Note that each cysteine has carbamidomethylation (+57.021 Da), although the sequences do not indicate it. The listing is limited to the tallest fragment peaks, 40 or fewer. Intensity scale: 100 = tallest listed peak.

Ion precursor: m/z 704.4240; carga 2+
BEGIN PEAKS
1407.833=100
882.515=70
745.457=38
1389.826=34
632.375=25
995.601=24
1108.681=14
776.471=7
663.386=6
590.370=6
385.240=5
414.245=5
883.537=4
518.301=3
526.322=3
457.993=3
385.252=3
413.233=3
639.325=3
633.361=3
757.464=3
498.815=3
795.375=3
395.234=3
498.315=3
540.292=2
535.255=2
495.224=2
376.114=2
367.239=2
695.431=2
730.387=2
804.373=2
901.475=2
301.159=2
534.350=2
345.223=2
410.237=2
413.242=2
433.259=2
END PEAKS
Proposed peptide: EVALIHLSSLIGR
Confidence: near certain
Runners-up: -
Modified residues: none
Error: +6.3 ppm
Share of listed intensity explained: 74%
Bonds covered: 7 of 12
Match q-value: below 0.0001
Measured neutral mass: 1406.833 Da
Marked peaks: 1407.833: precursor, 882.515: y8, 745.457: y7, 632.375: y6, 995.601: y9, 1108.681: y10, 776.471: b7, 663.386: b6, 590.370: y11 2+, 526.322: b5, 395.234: b4-H2O, 345.223: y3, 413.242: b4

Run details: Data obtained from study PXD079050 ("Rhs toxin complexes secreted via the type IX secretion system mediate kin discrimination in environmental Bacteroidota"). Sample species: Chryseobacterium nematophagum. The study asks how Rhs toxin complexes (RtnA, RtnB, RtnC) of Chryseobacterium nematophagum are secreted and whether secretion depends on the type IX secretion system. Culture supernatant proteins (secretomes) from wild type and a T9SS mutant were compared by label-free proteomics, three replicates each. Sample details: material: culture supernatant (secreted proteins); time: overnight culture; extract: TCA precipitation. Enzyme: trypsin. For these measurements the instrument was timsTOF HT.